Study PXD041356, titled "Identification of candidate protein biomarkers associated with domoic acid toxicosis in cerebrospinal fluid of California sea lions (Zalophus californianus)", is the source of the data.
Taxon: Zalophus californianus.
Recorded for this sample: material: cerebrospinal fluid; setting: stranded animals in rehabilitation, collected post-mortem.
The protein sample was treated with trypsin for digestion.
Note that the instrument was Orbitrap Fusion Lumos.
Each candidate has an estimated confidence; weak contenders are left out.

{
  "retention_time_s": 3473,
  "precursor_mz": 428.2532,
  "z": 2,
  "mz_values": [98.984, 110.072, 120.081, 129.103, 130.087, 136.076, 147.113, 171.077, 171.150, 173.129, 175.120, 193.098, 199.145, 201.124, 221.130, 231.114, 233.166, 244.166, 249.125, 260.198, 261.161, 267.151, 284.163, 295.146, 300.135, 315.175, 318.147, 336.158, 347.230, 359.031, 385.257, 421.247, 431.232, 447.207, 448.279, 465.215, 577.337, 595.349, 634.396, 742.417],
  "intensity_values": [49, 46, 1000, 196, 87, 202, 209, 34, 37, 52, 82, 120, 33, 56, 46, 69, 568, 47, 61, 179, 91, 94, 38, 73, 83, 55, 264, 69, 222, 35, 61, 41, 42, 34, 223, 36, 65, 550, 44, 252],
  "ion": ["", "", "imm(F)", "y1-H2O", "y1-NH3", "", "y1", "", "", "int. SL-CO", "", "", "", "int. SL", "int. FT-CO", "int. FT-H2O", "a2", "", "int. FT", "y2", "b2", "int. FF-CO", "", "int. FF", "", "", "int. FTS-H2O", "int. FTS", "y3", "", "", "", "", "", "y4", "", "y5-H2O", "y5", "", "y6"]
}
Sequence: LFFTSLK - confident
Chemical formula: C43H66N8O10
Theoretical neutral mass: 854.4902 Da
Precursor error: +1.9 ppm
Intensity explained: 80%
Backbone bonds with an ion: 6 of 6
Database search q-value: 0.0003
Protein: Complement component C7 (C7, A0A6J2E426)
Species: Zalophus californianus
Measured neutral mass: 854.492 Da